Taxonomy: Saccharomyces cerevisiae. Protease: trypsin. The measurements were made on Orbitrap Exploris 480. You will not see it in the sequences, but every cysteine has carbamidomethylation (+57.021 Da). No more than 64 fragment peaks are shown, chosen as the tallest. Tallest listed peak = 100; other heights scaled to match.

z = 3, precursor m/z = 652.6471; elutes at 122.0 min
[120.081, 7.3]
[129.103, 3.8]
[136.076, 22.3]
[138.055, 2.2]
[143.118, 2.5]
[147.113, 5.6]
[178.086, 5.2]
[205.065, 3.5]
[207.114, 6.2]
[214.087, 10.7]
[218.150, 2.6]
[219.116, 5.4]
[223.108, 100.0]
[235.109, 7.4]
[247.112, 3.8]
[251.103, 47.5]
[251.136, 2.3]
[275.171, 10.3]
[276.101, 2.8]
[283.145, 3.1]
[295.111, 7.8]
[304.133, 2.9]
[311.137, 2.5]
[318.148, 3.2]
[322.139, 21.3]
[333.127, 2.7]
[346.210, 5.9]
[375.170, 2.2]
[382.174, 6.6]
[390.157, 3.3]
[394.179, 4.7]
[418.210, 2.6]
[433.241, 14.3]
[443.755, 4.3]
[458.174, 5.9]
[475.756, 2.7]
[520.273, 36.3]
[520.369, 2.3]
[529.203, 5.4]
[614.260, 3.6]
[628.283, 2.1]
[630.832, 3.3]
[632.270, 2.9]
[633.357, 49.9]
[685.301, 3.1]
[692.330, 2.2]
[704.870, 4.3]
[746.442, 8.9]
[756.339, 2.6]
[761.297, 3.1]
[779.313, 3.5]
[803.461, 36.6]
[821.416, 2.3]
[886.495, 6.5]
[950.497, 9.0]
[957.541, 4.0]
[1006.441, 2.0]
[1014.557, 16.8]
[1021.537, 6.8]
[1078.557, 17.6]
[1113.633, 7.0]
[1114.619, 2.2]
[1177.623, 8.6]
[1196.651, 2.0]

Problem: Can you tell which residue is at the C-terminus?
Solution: K, lysine.

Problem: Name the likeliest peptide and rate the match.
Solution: SYAYFM(ox)VGAM(ox)GLLSSAGAK
Probability correct: 99%

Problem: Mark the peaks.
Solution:
mz,ion
147.113,y1
218.150,y2
275.171,y3
346.210,y4
433.241,y5
520.273,y6
633.357,y7
746.442,y8
803.461,y9
950.497,y10
475.756,y10++
1021.537,y11
1078.557,y12
1177.623,y13
251.103,b2
322.139,b3
632.270,b5
779.313,b6
1006.441,b9
129.103,y1-H2O
886.495,y10-CH4SO
443.755,y10-CH4SO++
957.541,y11-CH4SO
1014.557,y12-CH4SO
1113.633,y13-CH4SO
304.133,b3-H2O
614.260,b5-H2O
761.297,b6-H2O
223.108,a2
205.065,internal M(ox)G
207.114,internal YA-CO
219.116,internal M(ox)V-CO
235.109,internal YA
247.112,internal M(ox)V
276.101,internal GAM(ox)
283.145,internal YF-CO
295.111,internal FM(ox)
311.137,internal YF
318.148,internal M(ox)GL
375.170,internal M(ox)VGA
382.174,internal AYF
394.179,internal FM(ox)V
458.174,internal YFM(ox)
120.081,imm. F
136.076,imm. Y

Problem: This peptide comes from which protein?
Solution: Cytochrome b-c1 complex subunit Rieske, mitochondrial (RIP1, P08067), residues 54 to 72.

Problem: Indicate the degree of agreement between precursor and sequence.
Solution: The m/z should be 652.6462 in theory, so the error is +1.3 ppm.

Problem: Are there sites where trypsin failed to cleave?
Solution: No missed cleavages.

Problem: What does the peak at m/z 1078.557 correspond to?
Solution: What appears at m/z 1078.557 is y12, namely the last 12 residues (GAMGLLSSAGAK), charge 1+.